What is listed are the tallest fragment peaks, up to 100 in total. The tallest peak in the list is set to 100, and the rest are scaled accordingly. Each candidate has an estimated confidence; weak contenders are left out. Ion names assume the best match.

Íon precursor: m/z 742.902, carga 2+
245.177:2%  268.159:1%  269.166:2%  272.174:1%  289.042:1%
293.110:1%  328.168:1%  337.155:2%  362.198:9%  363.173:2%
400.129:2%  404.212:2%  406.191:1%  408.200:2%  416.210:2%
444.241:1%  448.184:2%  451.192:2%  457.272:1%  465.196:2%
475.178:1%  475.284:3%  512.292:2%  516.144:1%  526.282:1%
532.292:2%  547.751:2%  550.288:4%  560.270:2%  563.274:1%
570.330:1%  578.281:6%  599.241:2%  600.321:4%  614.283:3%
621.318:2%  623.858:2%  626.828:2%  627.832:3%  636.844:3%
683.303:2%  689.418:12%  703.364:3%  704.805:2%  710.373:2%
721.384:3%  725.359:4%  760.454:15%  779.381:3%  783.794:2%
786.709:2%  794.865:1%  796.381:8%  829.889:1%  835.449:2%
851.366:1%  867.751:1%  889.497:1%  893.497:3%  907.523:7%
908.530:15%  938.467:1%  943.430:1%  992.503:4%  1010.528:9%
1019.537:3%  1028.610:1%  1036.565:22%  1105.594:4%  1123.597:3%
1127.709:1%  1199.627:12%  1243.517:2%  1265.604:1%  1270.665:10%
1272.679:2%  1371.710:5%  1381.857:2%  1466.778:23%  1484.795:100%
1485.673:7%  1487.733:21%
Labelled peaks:
mz,ion
362.20,y_3+ +NTK
475.28,y_4+ +L
689.42,y_5+ +K[hydroxyisobutyryl]
760.45,y_6+ +A
907.52,y_7+ +F
1036.57,y_8+ +E
1199.63,y_9+ +Y
600.32,y_9++
1270.67,y_10+ +A
1371.71,y_11+ +T
578.28,b_5+
796.38,b_7+ +FA
1010.53,b_8+ +K[hydroxyisobutyryl]
1123.60,b_9+ +L
457.27,y_4-H2O+
1019.54,y_8-NH3+
626.83,y_10-H2O++
560.27,b_5-H2O+
992.50,b_8-H2O+
1105.59,b_9-H2O+
550.29,a_5+
1484.80,p+
465.20,TAYE internal
Peptide: LTAYEFAK[hydroxyisobutyryl]LNTK, 90%
Modifications: hydroxyisobutyrylation on K8
Chemical formula: C69H109N15O21
Calculated monoisotopic mass: 1483.7922 Da
Matched intensity: 61%
Cleavages seen: 9 of 11
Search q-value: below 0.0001
Protein match: Estradiol 17-beta-dehydrogenase 11 (Hsd17b11, Q9EQ06)
Residues: 51-62
Organism: Mus musculus
Observed mass: 1483.789 Da
Residues whose order the peaks leave open: N10-K12

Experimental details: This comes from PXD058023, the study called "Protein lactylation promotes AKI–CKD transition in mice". The biological material was derived from Mus musculus. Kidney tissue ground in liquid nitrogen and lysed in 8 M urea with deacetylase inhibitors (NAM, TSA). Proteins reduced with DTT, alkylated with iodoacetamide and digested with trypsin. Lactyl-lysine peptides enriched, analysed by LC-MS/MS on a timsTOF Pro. Recorded for this sample: material: kidney. The protease used was trypsin. For these measurements the instrument was timsTOF Pro. Where isotope peaks gave a fragment's charge, it was converted to its singly charged m/z.